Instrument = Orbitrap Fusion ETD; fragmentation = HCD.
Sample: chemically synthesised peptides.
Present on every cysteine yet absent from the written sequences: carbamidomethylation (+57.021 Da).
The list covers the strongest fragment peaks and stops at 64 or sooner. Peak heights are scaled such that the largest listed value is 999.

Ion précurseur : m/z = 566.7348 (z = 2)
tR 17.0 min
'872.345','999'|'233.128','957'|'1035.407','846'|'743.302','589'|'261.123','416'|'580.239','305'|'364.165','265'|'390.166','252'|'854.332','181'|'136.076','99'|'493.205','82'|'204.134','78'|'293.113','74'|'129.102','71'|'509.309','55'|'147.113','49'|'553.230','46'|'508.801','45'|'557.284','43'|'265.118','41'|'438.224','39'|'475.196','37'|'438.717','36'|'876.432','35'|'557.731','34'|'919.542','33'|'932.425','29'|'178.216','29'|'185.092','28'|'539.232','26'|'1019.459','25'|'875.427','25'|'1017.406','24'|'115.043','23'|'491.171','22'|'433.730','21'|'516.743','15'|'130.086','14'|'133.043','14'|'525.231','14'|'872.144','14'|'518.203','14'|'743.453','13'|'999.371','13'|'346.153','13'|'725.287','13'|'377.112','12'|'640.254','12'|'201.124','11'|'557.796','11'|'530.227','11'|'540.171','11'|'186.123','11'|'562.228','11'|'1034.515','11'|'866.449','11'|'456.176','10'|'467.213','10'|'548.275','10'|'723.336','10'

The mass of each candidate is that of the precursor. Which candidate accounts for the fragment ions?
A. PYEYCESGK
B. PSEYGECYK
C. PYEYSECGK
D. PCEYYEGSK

PYEYSECGK, option C.

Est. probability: 0.99
Fragment ions:
y7 872.345
a2 233.128
y8 1035.407
y6 743.302
b2 261.123
y5 580.239
y3 364.165
b3 390.166
y7-H2O 854.332
imm(Y) 136.076
y4 493.205
y2 204.134
int YE 293.113
y1-H2O 129.102
y1 147.113
b4 553.230
int YE-CO 265.118
y4-H2O 475.196
precursor-H2O^2+ 557.731
y8-H2O 1017.406
y1-NH3 130.086
imm(C(cam)) 133.043
a4 525.231
y8^2+ 518.203
y3-H2O 346.153
y6-H2O 725.287
int SEC 377.112
b5 640.254
int YSEC 540.171
y2-H2O 186.123
y5-H2O 562.228
int YEY 456.176